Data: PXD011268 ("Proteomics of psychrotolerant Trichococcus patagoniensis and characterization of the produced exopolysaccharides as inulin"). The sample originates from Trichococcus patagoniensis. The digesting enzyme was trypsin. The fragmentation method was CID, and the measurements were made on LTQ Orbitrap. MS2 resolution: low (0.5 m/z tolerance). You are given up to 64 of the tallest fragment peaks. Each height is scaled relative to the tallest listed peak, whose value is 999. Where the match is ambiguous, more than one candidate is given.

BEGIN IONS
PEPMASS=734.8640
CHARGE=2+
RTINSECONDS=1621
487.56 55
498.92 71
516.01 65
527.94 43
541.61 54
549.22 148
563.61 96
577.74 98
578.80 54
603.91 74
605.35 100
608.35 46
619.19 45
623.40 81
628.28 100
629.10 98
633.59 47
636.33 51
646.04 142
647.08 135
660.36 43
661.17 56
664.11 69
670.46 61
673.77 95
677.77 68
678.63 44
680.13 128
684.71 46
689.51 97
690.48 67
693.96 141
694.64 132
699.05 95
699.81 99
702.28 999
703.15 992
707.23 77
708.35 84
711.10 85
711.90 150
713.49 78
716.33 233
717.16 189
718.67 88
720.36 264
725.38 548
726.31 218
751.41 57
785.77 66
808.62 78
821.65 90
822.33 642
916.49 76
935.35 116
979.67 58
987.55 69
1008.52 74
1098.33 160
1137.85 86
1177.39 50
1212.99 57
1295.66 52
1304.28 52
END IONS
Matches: {"ELQYIADSSDSLK": "99%"}
Modifications: none
Molecular formula: C63H101N15O25
Monoisotopic mass: 1467.7093 Da
Mass error: +2.8 ppm
Source protein: Uncharacterized protein YacL (C8U37_11172, A0A2T5IJJ4)
Location: 199-211
Organism: Trichococcus patagoniensis
Measured neutral mass: 1467.713 Da
Order taken from the database: L2-Q3, S9-K13
Labelled peaks: {"549.22": "y5", "636.33": "y6 +S", "751.41": "y7 +D", "822.33": "y8 +A", "935.35": "y9 +I", "1098.33": "y10 +Y", "670.46": "y12^2 +LQ", "516.01": "b4-H2O", "725.38": "p-H2O^2"}